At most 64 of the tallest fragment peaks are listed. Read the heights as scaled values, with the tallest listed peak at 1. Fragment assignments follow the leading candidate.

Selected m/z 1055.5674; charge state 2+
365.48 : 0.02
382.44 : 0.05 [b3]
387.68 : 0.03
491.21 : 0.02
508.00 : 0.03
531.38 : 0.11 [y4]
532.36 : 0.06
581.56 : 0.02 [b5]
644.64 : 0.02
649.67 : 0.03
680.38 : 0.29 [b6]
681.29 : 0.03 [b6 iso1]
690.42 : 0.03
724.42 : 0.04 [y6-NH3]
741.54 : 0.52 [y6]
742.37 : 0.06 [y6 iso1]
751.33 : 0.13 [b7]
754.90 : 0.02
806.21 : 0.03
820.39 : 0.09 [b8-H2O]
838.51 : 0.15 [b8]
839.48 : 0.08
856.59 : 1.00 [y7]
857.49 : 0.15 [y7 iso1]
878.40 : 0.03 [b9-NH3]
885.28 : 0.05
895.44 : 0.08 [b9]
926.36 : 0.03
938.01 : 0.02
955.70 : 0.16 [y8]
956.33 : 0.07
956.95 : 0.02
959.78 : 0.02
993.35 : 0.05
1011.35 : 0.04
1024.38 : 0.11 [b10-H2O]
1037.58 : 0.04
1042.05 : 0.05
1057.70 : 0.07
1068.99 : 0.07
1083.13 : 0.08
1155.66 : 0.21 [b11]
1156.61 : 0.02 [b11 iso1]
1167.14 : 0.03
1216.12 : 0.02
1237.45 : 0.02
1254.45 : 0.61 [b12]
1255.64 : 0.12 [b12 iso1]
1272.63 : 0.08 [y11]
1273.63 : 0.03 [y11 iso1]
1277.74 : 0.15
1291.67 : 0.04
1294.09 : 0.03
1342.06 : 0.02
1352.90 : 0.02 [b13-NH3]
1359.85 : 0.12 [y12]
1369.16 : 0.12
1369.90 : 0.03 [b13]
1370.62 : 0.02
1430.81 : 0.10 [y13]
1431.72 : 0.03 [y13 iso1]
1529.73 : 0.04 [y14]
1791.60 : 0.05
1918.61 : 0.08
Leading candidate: (+26.02)-LLEAQVASGFLVDPLNNQR [probable]
Modified residues: an acetaldehyde adduct on the N-terminus
Source protein: Epiplakin (EPPK1, P58107)
Location: 1279-1297
Species: Homo sapiens
Order not fixed by the main ion series: L1-E3, A4-Q5, F10-L11, P14-L15, N16-R19

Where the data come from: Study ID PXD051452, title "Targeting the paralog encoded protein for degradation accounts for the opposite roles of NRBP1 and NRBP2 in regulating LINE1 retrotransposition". Species sampled: Homo sapiens. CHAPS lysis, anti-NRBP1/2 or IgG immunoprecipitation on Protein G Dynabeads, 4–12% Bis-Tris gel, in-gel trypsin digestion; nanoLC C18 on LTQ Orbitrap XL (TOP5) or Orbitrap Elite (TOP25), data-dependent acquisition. The protease here was trypsin. MS2 resolution: low (0.5 m/z tolerance).